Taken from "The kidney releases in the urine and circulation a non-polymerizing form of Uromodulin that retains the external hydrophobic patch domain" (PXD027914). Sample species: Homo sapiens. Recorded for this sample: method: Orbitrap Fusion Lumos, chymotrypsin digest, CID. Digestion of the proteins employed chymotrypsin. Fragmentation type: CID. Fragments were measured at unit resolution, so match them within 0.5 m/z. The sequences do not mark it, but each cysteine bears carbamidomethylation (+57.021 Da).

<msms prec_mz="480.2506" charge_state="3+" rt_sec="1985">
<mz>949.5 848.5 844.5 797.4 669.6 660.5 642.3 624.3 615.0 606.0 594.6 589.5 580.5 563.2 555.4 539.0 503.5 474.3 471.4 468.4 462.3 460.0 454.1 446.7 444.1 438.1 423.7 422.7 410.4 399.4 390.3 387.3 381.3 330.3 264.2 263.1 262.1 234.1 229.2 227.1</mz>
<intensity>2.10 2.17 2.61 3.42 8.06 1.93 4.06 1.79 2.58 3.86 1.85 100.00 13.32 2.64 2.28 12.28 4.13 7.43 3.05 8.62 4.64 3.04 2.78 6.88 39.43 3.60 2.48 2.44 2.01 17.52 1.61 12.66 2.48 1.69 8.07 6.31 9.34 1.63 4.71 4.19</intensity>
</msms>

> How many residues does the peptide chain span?
13 residues long.

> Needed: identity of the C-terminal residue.
Leucine or isoleucine, written L/I.

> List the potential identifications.
TCTAAHPELKTPL, probability 0.99

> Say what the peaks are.
y11²⁺ = 589.5 | y7²⁺ = 399.4 | y11-H2O²⁺ = 580.5 | y11-H2O³⁺ = 387.3 | y10²⁺ = 539.0 | b2 = 262.1 | y12²⁺ = 669.6 | y2 = 229.2 | y9²⁺ = 503.5 | b6 = 642.3 | b11²⁺ = 606.0 | y7 = 797.4 | b10²⁺ = 555.4 | y3 = 330.3

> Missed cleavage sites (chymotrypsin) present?
The enzyme failed to cut after L9, giving a count of 1.

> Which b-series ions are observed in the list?
b2, b6, b10 and b11.

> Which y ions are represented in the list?
y2, y3, y7, y9, y10, y11 and y12.

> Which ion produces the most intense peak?
m/z 589.5 is labelled y11²⁺, which refers to the last 11 residues (TAAHPELKTPL), charge 2+.